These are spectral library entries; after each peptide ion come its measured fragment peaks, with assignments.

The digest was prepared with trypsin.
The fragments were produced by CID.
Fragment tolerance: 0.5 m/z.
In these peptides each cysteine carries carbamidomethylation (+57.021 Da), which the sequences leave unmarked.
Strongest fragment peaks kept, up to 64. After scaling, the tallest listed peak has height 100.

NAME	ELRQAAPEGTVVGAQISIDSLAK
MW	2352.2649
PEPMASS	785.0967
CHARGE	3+
m/z | RelativeIntensity | ion
--- | --- | ---
367.32 | 11 | y7(2+)
418.36 | 19 | y4
518.45 | 29 | 
527.32 | 19 | b4
527.95 | 14 | 
533.36 | 28 | y5
534.44 | 11 | y5 13C
553.73 | 10 | 
558.97 | 15 | 
563.18 | 12 | 
567.81 | 68 | b11-H2O(2+)
568.45 | 44 | 
577.03 | 62 | b11(2+)
598.56 | 14 | 
601.49 | 34 | y12(2+)
617.53 | 40 | b12-H2O(2+)
626.56 | 70 | b12(2+)
627.42 | 9 | 
641.48 | 20 | 
645.82 | 18 | 
646.50 | 48 | y6
647.52 | 15 | y6 13C
651.38 | 20 | 
654.81 | 25 | b13(2+)
655.50 | 22 | 
801.90 | 16 | 
802.77 | 21 | 
811.25 | 100 | b16(2+)
812.20 | 21 | 
834.17 | 10 | 
839.60 | 10 | 
843.29 | 29 | y17(2+)
845.47 | 10 | b17-H2O(2+)
846.51 | 67 | y8
847.54 | 28 | y8 13C
854.68 | 52 | b17(2+)
855.61 | 13 | 
896.58 | 9 | 
901.96 | 17 | 
902.72 | 17 | 
910.93 | 18 | 
911.72 | 23 | 
951.54 | 10 | 
952.69 | 10 | 
968.78 | 58 | b19(2+)
969.66 | 12 | 
974.61 | 30 | y9
975.59 | 19 | y9 13C
1007.99 | 14 | 
1012.33 | 22 | b20(2+)
1045.62 | 34 | y10
1046.60 | 17 | y10 13C
1053.60 | 10 | b10
1057.71 | 24 | 
1059.81 | 12 | 
1068.53 | 17 | b21(2+)
1069.33 | 27 | 
1102.68 | 91 | y11
1103.81 | 66 | y11 13C
1104.85 | 52 | 
1152.67 | 19 | b11
1153.66 | 13 | b11 13C
1201.73 | 52 | y12
1202.77 | 34 | y12 13C
Certainty: very high

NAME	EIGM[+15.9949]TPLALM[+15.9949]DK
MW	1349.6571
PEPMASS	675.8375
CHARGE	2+
m/z | RelativeIntensity | ion
--- | --- | ---
262.17 | 5 | y2
300.23 | 6 | b3
409.19 | 20 | y3
415.28 | 5 | 
429.25 | 15 | b4-H2O
443.83 | 7 | 
458.29 | 5 | 
466.33 | 4 | 
484.29 | 9 | 
485.34 | 9 | 
486.32 | 7 | 
502.22 | 6 | 
505.34 | 6 | y4-NH3
508.11 | 5 | 
512.25 | 14 | 
513.53 | 6 | 
517.42 | 14 | y9-H2O(2+)
518.41 | 4 | 
520.49 | 4 | 
522.30 | 28 | y4
523.30 | 4 | y4 13C
526.83 | 18 | 
529.70 | 23 | 
530.32 | 25 | b5-H2O
531.26 | 4 | 
543.14 | 4 | 
545.87 | 57 | y10-H2O(2+)
548.23 | 5 | b5
593.36 | 51 | y5
594.36 | 11 | y5 13C
706.35 | 8 | y6
712.33 | 5 | 
722.36 | 12 | 
723.35 | 4 | 
739.49 | 5 | 
740.36 | 11 | b7-H2O
742.68 | 4 | 
759.53 | 4 | 
760.20 | 4 | 
777.34 | 25 | 
778.33 | 8 | 
793.25 | 8 | 
803.49 | 100 | y7
804.50 | 21 | y7 13C
806.71 | 4 | 
808.48 | 10 | 
811.37 | 11 | b8-H2O
829.26 | 4 | 
864.40 | 11 | 
865.38 | 4 | 
868.37 | 4 | 
870.60 | 4 | 
886.54 | 5 | y8-H2O
904.50 | 36 | y8
905.56 | 8 | y8 13C
906.50 | 7 | 
924.64 | 5 | b9-H2O
935.46 | 8 | 
1050.44 | 20 | 
1051.49 | 11 | y9
1052.52 | 11 | 
1053.55 | 6 | 
1108.54 | 16 | y10
1109.64 | 6 | y10 13C
Certainty: very high

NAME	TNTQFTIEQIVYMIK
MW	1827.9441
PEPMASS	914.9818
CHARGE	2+
m/z | RelativeIntensity | ion
--- | --- | ---
391.34 | 12 | y3
410.29 | 9 | 
438.34 | 8 | 
478.32 | 12 | 
490.13 | 8 | 
525.31 | 16 | 
531.35 | 12 | 
554.33 | 48 | y4
575.24 | 10 | b5-NH3
580.28 | 8 | 
592.28 | 10 | b5
637.37 | 11 | 
638.35 | 22 | 
646.39 | 27 | 
647.39 | 10 | 
648.40 | 11 | 
653.42 | 26 | y5
654.43 | 8 | y5 13C
655.45 | 9 | 
656.39 | 17 | 
675.41 | 9 | b6-H2O
693.25 | 8 | b6
719.78 | 8 | 
741.52 | 16 | 
751.46 | 14 | 
759.38 | 11 | 
766.50 | 17 | y6
767.71 | 9 | 
769.52 | 21 | 
770.51 | 11 | 
771.48 | 17 | 
783.43 | 11 | 
785.40 | 9 | 
787.46 | 13 | 
788.48 | 22 | b7-H2O
789.53 | 22 | 
1019.65 | 8 | 
1023.55 | 100 | y8
1024.53 | 29 | y8 13C
1028.35 | 12 | 
1063.56 | 10 | b9
1064.25 | 10 | 
1136.65 | 52 | y9
1137.67 | 12 | y9 13C
1173.70 | 68 | 
1174.72 | 42 | 
1175.72 | 11 | 
1176.67 | 13 | b10
1182.62 | 8 | 
1237.74 | 75 | y10
1238.72 | 29 | y10 13C
1257.72 | 13 | b11-H2O
1258.65 | 9 | 
1275.52 | 33 | b11
1276.70 | 10 | b11 13C
1298.82 | 13 | 
1384.76 | 53 | y11
1385.81 | 20 | y11 13C
1438.72 | 15 | b12
1439.89 | 8 | b12 13C
1512.80 | 14 | y12
1569.94 | 8 | 
1682.83 | 22 | b14
1683.96 | 17 | b14 13C
Certainty: very high

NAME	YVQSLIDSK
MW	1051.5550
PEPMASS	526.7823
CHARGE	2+
m/z | RelativeIntensity | ion
--- | --- | ---
228.18 | 5 | 
234.19 | 11 | y2
235.16 | 31 | a2
263.17 | 19 | b2
270.21 | 4 | 
280.18 | 4 | 
284.25 | 4 | 
288.17 | 5 | y5(2+)
298.26 | 8 | 
311.27 | 5 | 
316.25 | 4 | 
327.28 | 4 | 
329.29 | 6 | 
349.24 | 12 | y3
359.50 | 8 | 
363.39 | 9 | 
368.50 | 45 | 
369.27 | 5 | 
384.63 | 6 | 
386.86 | 15 | y7-H2O(2+)
391.26 | 11 | b3
394.32 | 6 | 
395.45 | 28 | 
396.34 | 9 | 
397.28 | 4 | 
402.23 | 22 | 
402.90 | 9 | 
439.99 | 4 | 
441.22 | 22 | 
444.35 | 4 | y4-H2O
445.31 | 5 | 
573.20 | 6 | 
575.34 | 9 | y5
591.33 | 7 | b5
621.32 | 15 | 
622.37 | 7 | 
623.38 | 4 | 
624.40 | 14 | 
625.36 | 4 | 
638.40 | 4 | 
662.35 | 50 | y6
704.42 | 4 | b6
723.43 | 17 | 
724.43 | 5 | 
725.43 | 14 | 
726.43 | 5 | 
735.49 | 29 | 
736.47 | 21 | 
737.55 | 4 | 
768.34 | 7 | 
772.45 | 10 | y7-H2O
773.44 | 22 | y7-NH3
790.46 | 100 | y7
791.50 | 12 | y7 13C
792.46 | 6 | 
803.44 | 11 | 
804.45 | 4 | 
808.44 | 5 | 
819.41 | 8 | b7
836.48 | 4 | 
844.52 | 4 | 
889.52 | 4 | 
904.59 | 6 | 
905.53 | 4 | 
Certainty: very high

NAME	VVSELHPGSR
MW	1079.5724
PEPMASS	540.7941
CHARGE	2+
m/z | RelativeIntensity | ion
--- | --- | ---
171.13 | 6 | a2
186.21 | 4 | 
199.11 | 6 | b2
217.11 | 4 | 
244.24 | 8 | y2-H2O
251.21 | 4 | 
268.23 | 4 | b3-H2O
277.25 | 6 | y5(2+)
282.21 | 5 | 
310.25 | 4 | 
330.19 | 6 | 
333.65 | 9 | y6(2+) or b6(2+)
369.29 | 5 | 
376.87 | 9 | 
379.29 | 4 | 
387.34 | 5 | a4
391.34 | 8 | 
392.29 | 7 | 
393.33 | 5 | 
397.25 | 9 | b4-H2O
398.40 | 7 | 
399.46 | 5 | 
401.36 | 5 | 
404.47 | 9 | 
409.23 | 6 | 
410.53 | 19 | b8(2+)
411.31 | 9 | 
412.33 | 16 | 
413.24 | 4 | 
415.04 | 11 | 
416.28 | 100 | y4
417.28 | 21 | y4 13C
465.40 | 6 | 
467.13 | 12 | 
553.27 | 48 | y5
554.26 | 14 | y5 13C
584.33 | 5 | 
587.32 | 5 | 
615.34 | 14 | 
616.31 | 4 | 
637.35 | 9 | a6
639.41 | 4 | 
642.28 | 4 | 
647.40 | 4 | b6-H2O
659.40 | 5 | 
660.34 | 8 | 
661.38 | 12 | 
665.39 | 34 | b6
666.40 | 33 | y6
667.42 | 9 | y6 13C
696.39 | 35 | 
697.38 | 11 | 
698.40 | 4 | 
716.41 | 4 | 
752.42 | 8 | 
753.42 | 4 | 
795.39 | 8 | y7
796.49 | 4 | y7 13C
837.45 | 4 | 
865.59 | 4 | 
881.45 | 10 | 
882.46 | 44 | y8
883.44 | 23 | y8 13C
884.50 | 5 | 
Certainty: very high